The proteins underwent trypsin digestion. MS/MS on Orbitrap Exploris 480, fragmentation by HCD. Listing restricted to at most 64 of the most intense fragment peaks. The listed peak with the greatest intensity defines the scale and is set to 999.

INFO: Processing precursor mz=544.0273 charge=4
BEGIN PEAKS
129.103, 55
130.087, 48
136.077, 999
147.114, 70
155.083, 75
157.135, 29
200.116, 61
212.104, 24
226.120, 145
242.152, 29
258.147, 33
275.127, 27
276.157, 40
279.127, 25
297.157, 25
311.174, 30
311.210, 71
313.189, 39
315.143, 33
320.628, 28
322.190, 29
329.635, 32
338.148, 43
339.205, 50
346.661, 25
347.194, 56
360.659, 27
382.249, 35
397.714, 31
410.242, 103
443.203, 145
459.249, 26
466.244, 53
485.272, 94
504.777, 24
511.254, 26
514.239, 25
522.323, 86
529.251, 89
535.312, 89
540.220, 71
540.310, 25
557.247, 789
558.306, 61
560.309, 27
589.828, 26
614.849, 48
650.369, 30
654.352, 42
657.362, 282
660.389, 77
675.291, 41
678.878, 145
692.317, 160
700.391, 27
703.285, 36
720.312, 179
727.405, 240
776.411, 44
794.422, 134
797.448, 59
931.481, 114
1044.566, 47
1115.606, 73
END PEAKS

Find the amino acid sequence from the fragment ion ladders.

In neutral form, the 4+ precursor at m/z 544.0273 has a mass of 2172.080 Da.

Series: y; read from: C-terminus; start: water plus a proton (19.018):
y1 147.114: +128.096 = K
y2 276.157: +129.043 = E
y3 347.194: +71.037 = A
y5 560.309: +213.115 = a gap that may be G + R, or N + V (this step gives no order)
y6 657.362: +97.053 = P
y7 794.422: +137.060 = H
y8 931.481: +137.059 = H
y9 1044.566: +113.085 = L/I
y10 1115.606: +71.040 = A
Remaining mass between the last y ion and MH+: 1057.48 = a gap of unknown composition

In the b series, reading runs from the N-terminus and begins at a proton (1.007):
b 200.116: +199.109 = a gap that may be A + Q (this step gives no order)
b 315.143: +115.027 = D
b 443.203: +128.060 = Q
b 557.247: +114.044 = N
b 720.312: +163.065 = Y

b 720.312 plus y 1115.606 differs from the neutral mass plus two protons by 338.18 = a gap of unknown composition

Partial sequence: [199.109]DQNY[338.18]ALHHP[213.115]AEK. L is written for L/I.

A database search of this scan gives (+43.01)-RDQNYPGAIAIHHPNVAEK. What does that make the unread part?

Gap 199.109 -> (+43.01)-R (199.107)
Gap 338.18 -> PGAI (338.195)
Gap 213.115 -> NV (213.111)
The peptide's calculated mass is 2172.082 Da.

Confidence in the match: probable, 90%
Matched peaks:
| m/z | ion |
|---|---|
| 136.077 | immonium Y |
| 557.247 | b4 |
| 657.362 | y6 |
| 727.405 | y14(2+) |
| 720.312 | b5 |
| 692.317 | a5 |
| 226.120 | int PGA |
| 678.878 | y13(2+) |
| 443.203 | b3 |
| 794.422 | y7 |
| 931.481 | y8 |
| 410.242 | int PGAIA |
| 485.272 | y14(3+) |
| 529.251 | a4 |
| 155.083 | int PG |
| 1115.606 | y10 |
| 540.220 | b4-NH3 |
| 147.114 | y1 |
| 200.116 | b1 |
| 558.306 | y10(2+) |
| 347.194 | y3 |
| 129.103 | y1-H2O |
| 466.244 | y8(2+) |
| 339.205 | int PGAI |
| 130.087 | y1-NH3 |
| 614.849 | y11(2+) |
| 1044.566 | y9 |
| 776.411 | y7-H2O |
| 276.157 | y2 |
| 313.189 | int GAIA |
| 703.285 | b5-NH3 |
| 258.147 | y2-H2O |
| 315.143 | b2 |
| 397.714 | y7(2+) |
| 650.369 | y12(2+) |
| 311.174 | int PNV |
| 322.190 | int AIH |
| 242.152 | int GAI |
| 360.659 | b5(2+) |
| 275.127 | int HH |
| 560.309 | y5 |
| 459.249 | int AIHH |
| 511.254 | int PNVAE |
| 279.127 | b4(2+) |
| 212.104 | int PN |